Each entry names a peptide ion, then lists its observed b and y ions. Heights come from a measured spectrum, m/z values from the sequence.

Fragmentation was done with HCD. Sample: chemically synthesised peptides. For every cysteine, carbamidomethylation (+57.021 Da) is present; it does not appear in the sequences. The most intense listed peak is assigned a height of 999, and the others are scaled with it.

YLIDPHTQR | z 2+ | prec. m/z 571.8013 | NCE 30
175.119 20 y1
271.146 40 y4(2+)
277.155 529 b2
303.178 30 y2
319.672 370 y5(2+)
377.186 80 y6(2+)
390.239 40 b3
404.225 70 y3
433.728 220 y7(2+)
490.270 140 y8(2+)
505.266 100 b4
541.284 40 y4
638.337 999 y5
753.364 330 y6
866.448 370 y7
979.532 30 y8

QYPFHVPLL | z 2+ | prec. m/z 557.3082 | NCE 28
132.102 397 y1
245.186 178 y2
292.129 301 b2
342.239 999 y3
386.692 27 b6(2+)
389.182 14 b3
411.747 192 y7(2+)
435.219 27 b7(2+)
441.307 123 y4
491.761 41 b8(2+)
673.309 55 b5
772.378 246 b6
822.487 725 y7
869.430 27 b7
982.515 55 b8
985.551 41 y8

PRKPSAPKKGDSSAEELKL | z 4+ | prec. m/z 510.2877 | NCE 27
132.102 180 y1
254.161 30 b2
260.197 290 y2
283.674 30 b5(2+)
316.187 30 y5(2+)
319.193 280 b6(2+)
330.878 20 b9(3+)
351.705 50 y6(2+)
367.719 30 b7(2+)
373.281 250 y3
382.256 30 b3
388.228 250 b11(3+)
417.239 110 b12(3+)
431.767 30 b8(2+)
438.737 30 y8(2+)
446.249 380 b13(3+)
467.924 100 y13(3+)
469.928 599 b14(3+)
502.324 180 y4
512.943 549 b15(3+)
555.957 999 b16(3+)
581.838 100 b11(2+)
593.651 460 b17(3+)
625.354 80 b12(2+)
631.366 350 y5
636.350 140 b18(3+)
637.378 110 b6
668.870 160 b13(2+)
701.383 160 y13(2+)
702.403 210 y6
704.389 220 b14(2+)
768.910 140 b15(2+)
789.435 40 y7
833.431 420 b16(2+)
876.467 90 y8
889.973 120 b17(2+)

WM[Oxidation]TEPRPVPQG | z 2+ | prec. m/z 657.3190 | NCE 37
204.098 100 y2
301.151 480 y3
334.122 140 b2
435.170 30 b3
497.272 30 y5
653.373 20 y6
750.426 999 y7
817.366 20 b6
879.468 120 y8
980.516 619 y9
1013.487 90 b8
1110.540 10 b9
1127.551 80 y10

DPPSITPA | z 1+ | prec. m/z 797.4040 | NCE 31
187.108 310 y2
213.087 440 b2
288.155 260 y3
310.140 300 b3
397.172 360 b4
510.256 250 b5
585.324 80 y6
611.304 999 b6
682.377 110 y7

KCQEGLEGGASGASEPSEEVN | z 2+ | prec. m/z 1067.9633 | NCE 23
133.061 20 y1
232.129 30 y2
289.133 20 b2
361.172 40 y3
417.191 30 b3
490.214 40 y4
546.234 90 b4
603.255 20 b5
666.796 10 b14(2+)
674.299 999 y6
716.340 150 b6
731.317 30 b15(2+)
779.844 40 b16(2+)
803.342 90 y7
823.360 20 b17(2+)
845.382 280 b7
887.881 180 b18(2+)
890.374 80 y8
902.404 70 b8
952.402 649 b19(2+)
959.425 60 b9
961.411 20 y9
1001.937 569 b20(2+)
1018.432 70 y10
1030.462 220 b10
1105.464 80 y11
1117.494 130 b11
1174.516 50 b12
1176.501 20 y12
1233.523 20 y13
1245.553 160 b13
1290.544 60 y14
1332.585 90 b14
1419.587 20 y15
1461.627 370 b15

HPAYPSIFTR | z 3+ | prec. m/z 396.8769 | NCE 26
175.119 150 y1
235.119 390 b2
276.167 120 y2
306.156 150 b3
423.235 999 y3
469.219 739 b4
536.319 280 y4
623.351 140 y5
653.304 220 b6

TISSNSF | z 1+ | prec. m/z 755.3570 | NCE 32
166.086 140 y1
215.139 999 b2
253.118 330 y2
302.171 450 b3
367.161 260 y3
541.225 210 y5
590.278 160 b6

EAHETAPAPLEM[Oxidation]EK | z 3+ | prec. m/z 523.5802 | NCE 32
147.113 40 y1
276.155 30 y2
320.140 60 b6(2+)
338.146 80 b3
368.667 260 b7(2+)
381.689 999 y6(2+)
404.185 20 b8(2+)
423.191 90 y3
465.734 30 y8(2+)
467.188 110 b4
552.233 260 y4
568.236 140 b5
639.273 859 b6
647.293 30 b12(2+)
665.317 340 y5
736.326 40 b7
762.370 939 y6
807.363 210 b8
833.407 100 y7
930.460 30 y8

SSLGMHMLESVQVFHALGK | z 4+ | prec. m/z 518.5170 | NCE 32
147.113 130 y1
159.113 140 y3(2+)
175.071 769 b2
204.134 390 y2
263.161 100 y5(2+)
288.155 20 b3
307.142 10 b6(2+)
317.218 200 y3
336.695 220 y6(2+)
345.177 30 b4
386.229 140 y7(2+)
388.255 400 y4
429.204 40 b8(2+)
450.259 200 y8(2+)
476.217 20 b5
493.725 40 b9(2+)
499.793 80 y9(2+)
525.314 519 y5
532.617 330 y14(3+)
543.309 130 y10(2+)
576.297 80 y15(3+)
595.304 619 y16(3+)
607.830 160 y11(2+)
613.276 50 b6
632.999 440 y17(3+)
662.010 130 y18(3+)
664.372 160 y12(2+)
672.383 999 y6
729.892 170 y13(2+)
744.317 50 b7
771.451 799 y7
798.422 180 y14(2+)
857.401 30 b8
863.942 10 y15(2+)
892.453 70 y16(2+)
986.443 130 b9
1085.610 70 y10
1214.653 60 y11

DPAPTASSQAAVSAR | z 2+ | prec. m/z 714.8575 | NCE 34
175.119 110 y1
213.087 669 b2
246.156 40 y2
284.124 420 b3
333.188 170 y3
381.177 40 b4
432.257 90 y4
482.225 20 b5
503.294 150 y5
553.262 20 b6
573.299 450 y12(2+)
574.331 220 y6
608.818 30 y13(2+)
640.294 10 b7
702.389 150 y7
789.421 300 y8
876.453 549 y9
947.490 470 y10
1048.538 370 y11
1145.591 999 y12
1216.628 140 y13

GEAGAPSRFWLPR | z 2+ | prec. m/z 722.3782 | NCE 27
175.119 80 y1
187.071 30 b2
258.108 30 b3
272.172 90 y2
315.130 30 b4
385.256 20 y3
386.167 50 b5
529.798 30 y8(2+)
565.317 30 y9(2+)
571.335 10 y4
593.828 30 y10(2+)
629.346 999 y11(2+)
718.404 40 y5
726.353 30 b8
873.421 10 b9
1058.589 20 y8
1059.501 50 b10
1172.585 160 b11
1269.637 50 b12

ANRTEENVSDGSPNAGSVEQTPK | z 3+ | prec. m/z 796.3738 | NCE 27
147.113 29 y1
244.166 118 y2
408.186 29 b7(2+)
457.720 59 b8(2+)
501.236 59 b9(2+)
558.749 59 b10(2+)
564.288 999 y11(2+)
572.279 29 b5
587.260 88 b11(2+)
602.314 88 y5
607.804 59 y12(2+)
630.776 88 b12(2+)
701.321 88 b6
737.344 59 y15(2+)
771.843 147 b15(2+)
786.879 118 y16(2+)
788.415 88 y7
815.364 206 b7
845.436 353 y8
914.433 294 b8
916.473 206 y9
1001.465 88 b9
1030.516 118 y10
1116.492 118 b10
1127.569 617 y11
1173.513 118 b11
1214.601 29 y12
1260.545 500 b12
1271.623 59 y13
1386.650 59 y14
1473.682 29 y15